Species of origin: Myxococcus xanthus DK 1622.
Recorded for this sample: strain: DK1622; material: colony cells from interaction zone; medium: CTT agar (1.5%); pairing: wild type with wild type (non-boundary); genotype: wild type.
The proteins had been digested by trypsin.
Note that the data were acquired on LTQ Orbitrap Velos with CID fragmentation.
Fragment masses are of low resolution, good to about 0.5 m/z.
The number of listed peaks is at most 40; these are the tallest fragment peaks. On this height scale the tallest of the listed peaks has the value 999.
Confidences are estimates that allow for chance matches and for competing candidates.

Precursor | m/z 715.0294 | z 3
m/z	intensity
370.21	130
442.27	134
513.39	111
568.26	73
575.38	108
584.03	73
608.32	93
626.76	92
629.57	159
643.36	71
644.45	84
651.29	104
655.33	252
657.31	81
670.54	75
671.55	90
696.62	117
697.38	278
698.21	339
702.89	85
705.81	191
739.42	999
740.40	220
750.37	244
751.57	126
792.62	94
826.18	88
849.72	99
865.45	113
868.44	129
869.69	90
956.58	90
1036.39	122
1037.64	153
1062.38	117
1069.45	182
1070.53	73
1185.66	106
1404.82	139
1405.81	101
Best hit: FESGMVVDPVTIEPEAPLGR
Reliability: 90%
Not ruled out: -
PTMs: none; Elemental formula: C95H151N23O31S; Calculated mass: 2142.0667 Da; Mass error: -0.2 ppm; Protein match: Inosine-5'-monophosphate dehydrogenase (guaB, Q1D5W4); Residues: 90-109; Protein's organism: Myxococcus xanthus; Measured neutral mass: 2142.066 Da; Order not shown by the fragments: F1-V6, P9-I12, P14-E15, P17-L18, G19-R20
Ions assigned: 370.21 (y7++); 442.27 (y4); 513.39 (y5); 629.57 (b12-H2O++); 651.29 (b6); 697.38 (y13++); 702.89 (b13++); 739.42 (y7); 740.40 (y7 isotope); 750.37 (b7); 865.45 (b8); 868.44 (y8); 956.58 (b18++); 1404.82 (b13); 1405.81 (b13 isotope)